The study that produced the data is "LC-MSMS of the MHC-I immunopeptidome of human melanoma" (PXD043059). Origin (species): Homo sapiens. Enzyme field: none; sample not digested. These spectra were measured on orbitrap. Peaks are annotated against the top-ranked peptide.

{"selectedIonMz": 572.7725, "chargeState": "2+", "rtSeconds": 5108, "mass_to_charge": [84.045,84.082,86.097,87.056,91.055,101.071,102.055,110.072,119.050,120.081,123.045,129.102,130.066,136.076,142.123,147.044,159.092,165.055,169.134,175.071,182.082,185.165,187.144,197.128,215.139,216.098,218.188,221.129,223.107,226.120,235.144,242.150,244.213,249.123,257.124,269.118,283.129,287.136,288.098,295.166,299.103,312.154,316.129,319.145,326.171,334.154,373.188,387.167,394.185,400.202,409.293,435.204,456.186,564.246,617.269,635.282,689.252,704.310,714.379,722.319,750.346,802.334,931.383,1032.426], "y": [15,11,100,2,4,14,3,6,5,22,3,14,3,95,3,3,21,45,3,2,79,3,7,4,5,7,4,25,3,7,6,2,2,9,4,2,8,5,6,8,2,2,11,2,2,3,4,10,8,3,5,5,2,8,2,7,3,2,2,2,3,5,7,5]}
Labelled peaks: 182.082 y1, 295.166 y2, 249.123 b2, 435.204 b3, 564.246 b4, 635.282 b5, 722.319 b6, 617.269 b5-H2O, 704.310 b6-H2O, 221.129 a2, 216.098 int. SQ, 242.150 int. QL, 287.136 int. ASQ, 316.129 int. WE, 334.154 int. FW, 387.167 int. WEA, 84.045 immonium E-H2O, 86.097 immonium L/I, 101.071 immonium Q, 102.055 immonium E, 120.081 immonium F, 136.076 immonium Y, 159.092 immonium W
Sequences that fit:
1) TFWEASQLY (firm)
Mods: none
Molecular formula: C55H73N11O16
Matched intensity: 68%
Backbone bonds with an ion: 7 of 8
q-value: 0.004
Taxon: Homo sapiens
Precursor neutral mass: 1143.530 Da